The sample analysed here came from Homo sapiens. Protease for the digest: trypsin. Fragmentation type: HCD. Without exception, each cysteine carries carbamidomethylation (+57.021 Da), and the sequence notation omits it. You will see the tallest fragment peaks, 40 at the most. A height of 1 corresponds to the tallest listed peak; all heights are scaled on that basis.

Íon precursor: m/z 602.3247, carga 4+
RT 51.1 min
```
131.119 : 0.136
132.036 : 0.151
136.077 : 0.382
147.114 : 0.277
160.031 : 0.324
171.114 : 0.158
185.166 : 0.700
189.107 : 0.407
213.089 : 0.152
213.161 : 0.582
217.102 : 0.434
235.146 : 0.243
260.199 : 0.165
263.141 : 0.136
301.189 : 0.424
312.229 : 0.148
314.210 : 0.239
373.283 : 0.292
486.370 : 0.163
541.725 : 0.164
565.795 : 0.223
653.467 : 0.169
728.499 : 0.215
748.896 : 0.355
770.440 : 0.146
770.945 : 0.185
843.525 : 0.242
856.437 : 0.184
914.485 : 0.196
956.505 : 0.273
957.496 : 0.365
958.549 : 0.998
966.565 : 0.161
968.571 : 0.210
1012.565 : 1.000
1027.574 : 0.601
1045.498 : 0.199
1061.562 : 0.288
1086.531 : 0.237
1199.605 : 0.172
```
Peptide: VIVAGGLGN[+0.9840]QPTVLETAEAFHPGK (50%); else VIVAGGLGNQ[+0.9840]PTVLETAEAFHPGK (35%)
These differ only in where the modification sits.
Precursor neutral mass: 2405.270 Da
Annotated peaks for the first candidate:
```
131.119 : 0.136 (?)
132.036 : 0.151 (?)
136.077 : 0.382 (?)
147.114 : 0.277 (y1)
160.031 : 0.324 (?)
171.114 : 0.158 (?)
185.166 : 0.700 (a2)
189.107 : 0.407 (?)
213.089 : 0.152 (?)
213.161 : 0.582 (b2)
217.102 : 0.434 (?)
235.146 : 0.243 (?)
260.199 : 0.165 (?)
263.141 : 0.136 (?)
301.189 : 0.424 (y3)
312.229 : 0.148 (b3)
314.210 : 0.239 (internal-TVL)
373.283 : 0.292 (?)
486.370 : 0.163 (?)
541.725 : 0.164 (?)
565.795 : 0.223 (?)
653.467 : 0.169 (?)
728.499 : 0.215 (?)
748.896 : 0.355 (y14++)
770.440 : 0.146 (?)
770.945 : 0.185 (?)
843.525 : 0.242 (?)
856.437 : 0.184 (y8)
914.485 : 0.196 (?)
956.505 : 0.273 (?)
957.496 : 0.365 (?)
958.549 : 0.998 (?)
966.565 : 0.161 (?)
968.571 : 0.210 (?)
1012.565 : 1.000 (?)
1027.574 : 0.601 (?)
1045.498 : 0.199 (?)
1061.562 : 0.288 (?)
1086.531 : 0.237 (y10)
1199.605 : 0.172 (y11)
```